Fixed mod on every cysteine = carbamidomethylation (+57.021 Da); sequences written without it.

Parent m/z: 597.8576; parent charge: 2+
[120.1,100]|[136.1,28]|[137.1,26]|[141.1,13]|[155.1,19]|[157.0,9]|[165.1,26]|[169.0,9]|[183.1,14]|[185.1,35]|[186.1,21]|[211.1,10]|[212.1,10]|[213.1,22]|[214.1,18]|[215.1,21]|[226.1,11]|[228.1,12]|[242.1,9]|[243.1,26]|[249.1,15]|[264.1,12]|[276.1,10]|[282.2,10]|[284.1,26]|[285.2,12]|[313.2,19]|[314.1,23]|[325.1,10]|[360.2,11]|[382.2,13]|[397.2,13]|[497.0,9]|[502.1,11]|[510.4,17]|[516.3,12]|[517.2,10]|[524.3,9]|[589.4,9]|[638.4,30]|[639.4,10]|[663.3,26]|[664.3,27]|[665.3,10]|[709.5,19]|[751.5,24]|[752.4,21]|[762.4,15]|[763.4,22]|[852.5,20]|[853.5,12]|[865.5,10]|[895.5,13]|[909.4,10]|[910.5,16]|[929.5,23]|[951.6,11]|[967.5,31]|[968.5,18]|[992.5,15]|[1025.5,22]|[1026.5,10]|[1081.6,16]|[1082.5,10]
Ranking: {"LNDTIQLLVR[Label:13C(6)15N(4)]": "confident, 99%"}
Precursor mass error: -0.1 ppm; Protein match: E3 ubiquitin-protein ligase UHRF1 (UHRF1, Q96T88)
Peak labels:
[120.1,100] [?]|[136.1,28] [?]|[137.1,26] [?]|[141.1,13] [?]|[155.1,19] [?]|[157.0,9] [?]|[165.1,26] [?]|[169.0,9] [?]|[183.1,14] [?]|[185.1,35] [y1]|[186.1,21] [?]|[211.1,10] [b2-NH3]|[212.1,10] [?]|[213.1,22] [?]|[214.1,18] [?]|[215.1,21] [?]|[226.1,11] [?]|[228.1,12] [b2]|[242.1,9] [?]|[243.1,26] [?]|[249.1,15] [?]|[264.1,12] [?]|[276.1,10] [?]|[282.2,10] [?]|[284.1,26] [y2]|[285.2,12] [?]|[313.2,19] [?]|[314.1,23] [?]|[325.1,10] [b3-H2O]|[360.2,11] [?]|[382.2,13] [?]|[397.2,13] [y3]|[497.0,9] [?]|[502.1,11] [?]|[510.4,17] [y4]|[516.3,12] [?]|[517.2,10] [?]|[524.3,9] [?]|[589.4,9] [?]|[638.4,30] [y5]|[639.4,10] [y5 isotope]|[663.3,26] [?]|[664.3,27] [?]|[665.3,10] [?]|[709.5,19] [?]|[751.5,24] [y6]|[752.4,21] [?]|[762.4,15] [?]|[763.4,22] [?]|[852.5,20] [y7]|[853.5,12] [y7 isotope]|[865.5,10] [?]|[895.5,13] [?]|[909.4,10] [?]|[910.5,16] [?]|[929.5,23] [?]|[951.6,11] [?]|[967.5,31] [y8]|[968.5,18] [y8 isotope]|[992.5,15] [b9-H2O]|[1025.5,22] [?]|[1026.5,10] [?]|[1081.6,16] [y9]|[1082.5,10] [y9 isotope]

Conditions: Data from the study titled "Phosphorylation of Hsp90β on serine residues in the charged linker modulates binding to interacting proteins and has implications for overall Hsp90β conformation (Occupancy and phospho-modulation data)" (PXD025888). Sample organism: Homo sapiens. Acquired on Orbitrap Fusion. MS2 resolution: low (0.5 m/z tolerance).